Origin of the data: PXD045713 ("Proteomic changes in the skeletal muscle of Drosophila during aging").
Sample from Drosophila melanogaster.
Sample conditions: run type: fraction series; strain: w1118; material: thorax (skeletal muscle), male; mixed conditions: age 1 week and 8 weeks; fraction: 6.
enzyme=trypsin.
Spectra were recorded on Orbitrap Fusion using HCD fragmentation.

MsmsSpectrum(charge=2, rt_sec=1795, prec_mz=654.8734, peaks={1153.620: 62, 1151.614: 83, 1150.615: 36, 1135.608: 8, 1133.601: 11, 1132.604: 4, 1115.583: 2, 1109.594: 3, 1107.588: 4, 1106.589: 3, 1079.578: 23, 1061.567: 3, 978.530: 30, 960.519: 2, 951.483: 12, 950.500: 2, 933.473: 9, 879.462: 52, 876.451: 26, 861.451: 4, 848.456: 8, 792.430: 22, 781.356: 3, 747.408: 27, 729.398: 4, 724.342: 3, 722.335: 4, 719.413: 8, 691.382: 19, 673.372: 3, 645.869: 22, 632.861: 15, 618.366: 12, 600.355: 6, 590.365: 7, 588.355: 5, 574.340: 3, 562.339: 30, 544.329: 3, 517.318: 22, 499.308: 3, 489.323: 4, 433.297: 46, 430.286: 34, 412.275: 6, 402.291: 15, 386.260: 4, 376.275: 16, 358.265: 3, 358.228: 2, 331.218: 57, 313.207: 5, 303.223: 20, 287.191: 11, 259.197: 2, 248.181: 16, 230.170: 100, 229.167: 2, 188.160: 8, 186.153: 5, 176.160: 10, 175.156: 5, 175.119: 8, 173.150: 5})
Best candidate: (tmt)-TVSTEEGK(tmt)
How sure: 0.99
Mods: a TMT 6/10/11-plex tag on the N-terminus and a TMT 6/10/11-plex tag on K8; Chemical formula: C50[13C]8H99N11[15N]2O20; Calculated monoisotopic mass: 1307.7338 Da; Precursor mass error: -1.2 ppm; Bonds covered: 7 of 7; Source protein: GTP-binding protein Rheb homolog (Rheb, Q9VND8); Protein positions: 127-134; Protein's organism: Drosophila melanogaster; Precursor neutral mass: 1307.732 Da; Order taken from the database: none
Identified fragments: intact tag 230.17 | a1+ 303.22 | b1+ 331.22 | y1-H2O+ 358.27 | y1+ 376.28 | a2+ 402.29 | b2-H2O+ 412.28 | b2+ 430.29 | y2+ 433.30 | a3+ 489.32 | b3-H2O+ 499.31 | b3+ 517.32 | y3-H2O+ 544.33 | y3+ 562.34 | b4-H2O+ 600.36 | b4+ 618.37 | prec-H2O++ 645.87 | y4-H2O+ 673.37 | y4+ 691.38 | a5+ 719.41 | b5-H2O+ 729.40 | b5+ 747.41 | y5+ 792.43 | a6+ 848.46 | y6-H2O+ 861.45 | b6+ 876.45 | y6+ 879.46 | b7+ 933.47 | y7-H2O+ 960.52 | y7+ 978.53